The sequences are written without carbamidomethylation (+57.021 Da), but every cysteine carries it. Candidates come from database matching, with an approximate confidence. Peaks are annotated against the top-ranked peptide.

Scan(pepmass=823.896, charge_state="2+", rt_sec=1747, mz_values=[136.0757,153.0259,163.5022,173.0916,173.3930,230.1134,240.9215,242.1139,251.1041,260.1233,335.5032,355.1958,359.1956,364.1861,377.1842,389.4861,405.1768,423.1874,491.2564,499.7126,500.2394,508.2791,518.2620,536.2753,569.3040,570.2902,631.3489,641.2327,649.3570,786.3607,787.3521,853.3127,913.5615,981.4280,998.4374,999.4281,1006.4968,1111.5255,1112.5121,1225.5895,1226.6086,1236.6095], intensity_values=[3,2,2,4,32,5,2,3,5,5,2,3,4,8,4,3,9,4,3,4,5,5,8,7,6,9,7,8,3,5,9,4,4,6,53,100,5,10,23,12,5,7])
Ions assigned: 136.0757 = imm. Y, 173.0916 = b2, 242.1139 = b3-H2O, 260.1233 = b3, 364.1861 = int. SYL, 405.1768 = b4-H2O, 423.1874 = b4, 499.7126 = y9^2+, 508.2791 = a5, 518.2620 = b5-H2O, 536.2753 = b5, 569.3040 = y5, 631.3489 = b6-H2O, 641.2327 = int. PDGCPN, 649.3570 = b6, 786.3607 = y7, 981.4280 = y9-NH3, 998.4374 = y9, 1111.5255 = y10
Peptide: TASYLLPDGCPNPNK
Probability correct: 99%
PTMs: only the fixed ones
Elemental formula: C71H111N19O24S
Monoisotopic mass: 1645.7770 Da
Explained intensity: 39%
Backbone bonds with an ion: 7 of 14
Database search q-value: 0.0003
Precursor neutral mass: 1645.777 Da
Residues the ladder does not order: T1-A2, P7-D8, G9-C10, P11-K15

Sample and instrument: Organism: Ferrimicrobium acidiphilum DSM 19497. The sample: run type: fraction series; strain: DSM 19497; material: cells; fraction: basic reverse phase fraction 07. The digesting enzyme was trypsin. For these measurements the instrument was Orbitrap Fusion and fragmentation was done by HCD.